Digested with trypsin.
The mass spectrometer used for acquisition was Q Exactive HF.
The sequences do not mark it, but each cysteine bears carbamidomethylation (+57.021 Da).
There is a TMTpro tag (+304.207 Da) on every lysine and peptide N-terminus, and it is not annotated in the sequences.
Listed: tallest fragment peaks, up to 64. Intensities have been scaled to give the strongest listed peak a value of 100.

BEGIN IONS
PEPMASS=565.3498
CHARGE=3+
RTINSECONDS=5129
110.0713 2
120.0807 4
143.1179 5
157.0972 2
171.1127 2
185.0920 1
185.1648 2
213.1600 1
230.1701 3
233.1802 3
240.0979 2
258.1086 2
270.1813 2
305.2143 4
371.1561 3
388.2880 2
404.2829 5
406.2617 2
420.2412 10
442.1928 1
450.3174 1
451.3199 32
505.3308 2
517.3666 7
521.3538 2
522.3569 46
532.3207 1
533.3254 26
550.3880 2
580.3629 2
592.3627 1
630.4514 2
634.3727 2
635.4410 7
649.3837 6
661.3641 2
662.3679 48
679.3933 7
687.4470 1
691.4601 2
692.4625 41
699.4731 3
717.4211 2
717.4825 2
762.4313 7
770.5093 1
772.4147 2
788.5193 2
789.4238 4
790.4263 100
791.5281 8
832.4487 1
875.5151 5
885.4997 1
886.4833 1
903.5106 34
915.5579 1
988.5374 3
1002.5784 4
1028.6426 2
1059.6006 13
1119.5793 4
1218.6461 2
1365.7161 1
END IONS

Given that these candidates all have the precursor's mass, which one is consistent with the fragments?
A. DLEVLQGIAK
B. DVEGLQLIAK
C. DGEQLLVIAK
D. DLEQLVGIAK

D. Matched b and y ions stand at 9 for A, 5 for B, 5 for C and 12 for D.

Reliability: 0.99
Identified fragments: 143.1179 int. GI-CO; 157.0972 int. VG; 171.1127 int. GI; 185.1648 int. LV-CO; 213.1600 int. LV; 240.0979 int. EQ-H2O; 258.1086 int. EQ; 270.1813 int. LVG; 305.2143 intact tag; 420.2412 b1; 451.3199 y1; 505.3308 a2; 522.3569 y2; 533.3254 b2; 634.3727 a3; 635.4410 y3; 662.3679 b3; 692.4625 y4; 762.4313 a4; 772.4147 b4-H2O; 790.4263 b4; 791.5281 y5; 875.5151 a5; 885.4997 b5-H2O; 886.4833 b5-NH3; 903.5106 b5; 1002.5784 b6; 1059.6006 b7